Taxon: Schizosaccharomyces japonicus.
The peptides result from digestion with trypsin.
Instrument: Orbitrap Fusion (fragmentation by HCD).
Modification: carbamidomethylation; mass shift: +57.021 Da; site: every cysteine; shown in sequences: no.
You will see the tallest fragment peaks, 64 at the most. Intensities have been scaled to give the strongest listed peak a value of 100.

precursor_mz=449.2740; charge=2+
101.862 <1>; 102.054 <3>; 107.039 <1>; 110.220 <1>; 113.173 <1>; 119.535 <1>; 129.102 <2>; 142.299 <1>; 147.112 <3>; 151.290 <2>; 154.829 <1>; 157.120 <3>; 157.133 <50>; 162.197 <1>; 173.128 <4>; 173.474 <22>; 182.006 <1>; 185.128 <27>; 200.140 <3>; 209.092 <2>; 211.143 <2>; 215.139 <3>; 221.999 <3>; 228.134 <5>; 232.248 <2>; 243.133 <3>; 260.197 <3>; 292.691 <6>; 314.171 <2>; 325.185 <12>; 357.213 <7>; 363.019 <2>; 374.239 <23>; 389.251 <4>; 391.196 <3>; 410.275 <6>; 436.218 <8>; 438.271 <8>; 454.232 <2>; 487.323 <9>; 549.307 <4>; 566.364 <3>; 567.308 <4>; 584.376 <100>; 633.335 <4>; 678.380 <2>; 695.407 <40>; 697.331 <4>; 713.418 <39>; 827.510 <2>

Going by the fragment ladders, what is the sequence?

The 2+ precursor ion, m/z 449.2740, has neutral mass 896.533 Da.

y series, C-terminal residue first, counted from water plus a proton (19.018):
y1 147.112: +128.094 = K
y2 260.197: +113.085 = L/I
y3 374.239: +114.042 = N
y4 487.323: +113.084 = L/I
y5 584.376: +97.053 = P
y6 713.418: +129.042 = E
MH+ minus the last y ion: 184.12 = perhaps A + L/I (order unknown)

Series: b; read from: N-terminus; start: a proton (1.007):
b2 185.128: +184.121 = perhaps A + L/I (order unknown)
b3 314.171: +129.043 = E

So far the sequence reads (184.121 Da)EPLNLK, with masses in place of the unread parts. I and L are not distinguished.

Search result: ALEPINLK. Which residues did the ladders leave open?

184.121 = AL (calculated 184.121)
The peptide's calculated mass is 896.533 Da.

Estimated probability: 0.99
Fragment assignments:
102.054	imm. E
129.102	y1-H2O
147.112	y1
157.133	a2
185.128	b2
200.140	IN-CO internal
211.143	PI internal
215.139	LE-CO internal
228.134	IN internal
243.133	LE internal
260.197	y2
292.691	y5++
314.171	b3
325.185	PIN internal
357.213	y6++
374.239	y3
438.271	PINL internal
454.232	EPIN internal
487.323	y4
584.376	y5
695.407	y6-H2O
713.418	y6